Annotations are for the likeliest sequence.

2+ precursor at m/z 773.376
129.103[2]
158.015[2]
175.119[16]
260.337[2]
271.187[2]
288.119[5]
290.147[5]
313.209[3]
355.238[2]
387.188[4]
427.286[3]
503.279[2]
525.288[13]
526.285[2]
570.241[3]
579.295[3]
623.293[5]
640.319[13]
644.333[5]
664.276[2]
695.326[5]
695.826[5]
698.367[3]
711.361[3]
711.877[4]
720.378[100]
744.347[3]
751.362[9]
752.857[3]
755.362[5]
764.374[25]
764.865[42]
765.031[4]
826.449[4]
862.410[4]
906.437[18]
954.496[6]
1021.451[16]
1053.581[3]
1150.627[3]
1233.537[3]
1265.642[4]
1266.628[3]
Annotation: {"175.119": "y1 +R", "579.295": "y5", "906.437": "y8 +TPE", "1021.451": "y9 +D", "1233.537": "y11 +PD", "695.326": "y12^2 +R", "313.209": "b2 +RR", "525.288": "b4 +PD", "640.319": "b5 +D", "623.293": "b5-17", "764.374": "precursor-18^2", "764.865": "precursor-17^2", "695.826": "y12^2 13C"}
Match: RRPDDTPETMTAR (almost certain)
Matched intensity: 45%
Backbone bonds with an ion: 6 of 12
Precursor neutral mass: 1544.737 Da
Order taken from the database: P3-D4, T6-E8, T9-A12

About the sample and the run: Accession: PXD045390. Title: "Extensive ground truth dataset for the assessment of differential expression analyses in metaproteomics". For digestion, trypsin was used. The spectra come from Orbitrap Exploris 480, and fragmentation was by HCD.